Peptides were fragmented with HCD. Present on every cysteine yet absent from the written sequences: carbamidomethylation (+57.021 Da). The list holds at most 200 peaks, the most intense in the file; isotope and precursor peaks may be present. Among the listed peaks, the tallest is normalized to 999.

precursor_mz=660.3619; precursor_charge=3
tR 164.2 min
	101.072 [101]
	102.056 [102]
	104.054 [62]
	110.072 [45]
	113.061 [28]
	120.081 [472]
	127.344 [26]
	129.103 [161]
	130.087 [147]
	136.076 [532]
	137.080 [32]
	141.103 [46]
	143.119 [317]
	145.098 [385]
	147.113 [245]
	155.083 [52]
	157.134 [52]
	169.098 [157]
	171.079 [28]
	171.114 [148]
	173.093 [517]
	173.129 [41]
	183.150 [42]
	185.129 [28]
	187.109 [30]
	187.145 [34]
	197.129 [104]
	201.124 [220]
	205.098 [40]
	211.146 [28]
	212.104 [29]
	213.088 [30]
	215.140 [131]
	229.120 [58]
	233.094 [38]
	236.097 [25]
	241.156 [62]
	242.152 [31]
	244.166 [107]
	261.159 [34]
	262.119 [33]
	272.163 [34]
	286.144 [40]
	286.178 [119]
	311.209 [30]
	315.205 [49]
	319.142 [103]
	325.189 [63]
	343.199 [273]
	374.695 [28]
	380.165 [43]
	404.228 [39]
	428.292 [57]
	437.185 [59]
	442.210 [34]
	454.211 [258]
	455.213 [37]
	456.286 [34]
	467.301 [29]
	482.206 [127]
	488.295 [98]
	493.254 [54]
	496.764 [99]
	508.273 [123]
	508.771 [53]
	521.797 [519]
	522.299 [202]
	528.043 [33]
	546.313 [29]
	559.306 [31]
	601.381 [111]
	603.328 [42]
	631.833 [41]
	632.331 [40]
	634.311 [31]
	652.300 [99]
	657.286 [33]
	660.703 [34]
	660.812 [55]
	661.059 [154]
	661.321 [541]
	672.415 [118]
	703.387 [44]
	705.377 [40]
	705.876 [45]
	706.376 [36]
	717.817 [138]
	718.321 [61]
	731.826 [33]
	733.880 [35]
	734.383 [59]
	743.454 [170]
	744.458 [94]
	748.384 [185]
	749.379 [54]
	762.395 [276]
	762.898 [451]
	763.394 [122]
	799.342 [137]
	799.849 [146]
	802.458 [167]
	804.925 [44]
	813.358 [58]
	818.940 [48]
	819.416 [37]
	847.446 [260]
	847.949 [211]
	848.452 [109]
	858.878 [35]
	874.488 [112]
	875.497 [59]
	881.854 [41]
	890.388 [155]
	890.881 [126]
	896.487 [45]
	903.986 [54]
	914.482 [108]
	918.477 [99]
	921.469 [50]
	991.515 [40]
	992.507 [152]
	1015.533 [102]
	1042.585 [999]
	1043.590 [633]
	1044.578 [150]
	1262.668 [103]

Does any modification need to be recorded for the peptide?
No.

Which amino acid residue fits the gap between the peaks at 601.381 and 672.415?
The interval measures 71.034 and matches alanine (A), residue mass 71.037.

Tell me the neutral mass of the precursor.
1978.064 Da = 3 × (m/z − 1.00728).

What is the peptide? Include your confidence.
  TALGIGGFGYPAMAAINARK, 0.99

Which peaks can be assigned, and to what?
y1 at 147.113, y4 at 488.295, y5 at 601.381, y6 at 672.415, y7 at 743.454, y8 at 874.488, y10 at 1042.585, y10(2+) at 521.797, y11(2+) at 603.328, y12 at 1262.668, y12(2+) at 631.833, y13(2+) at 705.377, y14(2+) at 733.880, y15(2+) at 762.395, y16(2+) at 818.940, y17(2+) at 847.446, y18(2+) at 903.986, b2 at 173.093, b3 at 286.178, b4 at 343.199, b5 at 456.286, y1-18 at 129.103, y1-17 at 130.087, b2-18 at 155.083, b4-18 at 325.189, a2 at 145.098, a4 at 315.205, PA-28 internal at 141.103, LG-28 internal at 143.119, AL-28 internal at 157.134, PA internal at 169.098, LG internal at 171.114, AL internal at 185.129, GF internal at 205.098, ALG internal at 242.152, GGF internal at 262.119, GGFG internal at 319.142, PAMAA internal at 442.210, immonium M at 104.054, immonium F at 120.081, immonium Y at 136.076, immonium Y isotope at 137.080, y10(2+) isotope at 522.299, y12(2+) isotope at 632.331, y13(2+) isotope at 705.876, y13(2+) 2nd isotope at 706.376, y14(2+) isotope at 734.383, y7 isotope at 744.458, y15(2+) isotope at 762.898, y15(2+) 2nd isotope at 763.394, y17(2+) isotope at 847.949, y17(2+) 2nd isotope at 848.452, y8 isotope at 875.497, y10 isotope at 1043.590